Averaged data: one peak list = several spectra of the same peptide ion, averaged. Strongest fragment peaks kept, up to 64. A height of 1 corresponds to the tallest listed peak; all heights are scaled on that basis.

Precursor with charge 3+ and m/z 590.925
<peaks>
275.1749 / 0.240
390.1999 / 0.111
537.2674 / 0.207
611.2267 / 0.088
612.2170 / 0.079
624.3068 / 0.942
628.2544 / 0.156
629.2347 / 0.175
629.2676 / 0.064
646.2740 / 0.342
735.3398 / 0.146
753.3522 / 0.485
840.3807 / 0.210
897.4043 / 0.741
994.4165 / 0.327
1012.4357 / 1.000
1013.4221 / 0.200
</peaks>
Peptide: GQNGSAMIDGSESFDGAK
Match confidence: 99%
Alternative assignments: none close
Modified residues: none; Elemental formula: C71H111N21O30S
Peak identities:
  275.1749 y3
  390.1999 y4
  537.2674 y5
  624.3068 y6
  753.3522 y7
  840.3807 y8
  897.4043 y9
  1012.4357 y10
  646.2740 b7
  735.3398 y7-H2O
  994.4165 y10-H2O
  628.2544 b7-H2O
  629.2347 b7-NH3
  629.2676 b7-H2O isotope
  1013.4221 y10 isotope

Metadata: Source species: Zea mays. The experiment used CID for fragmentation.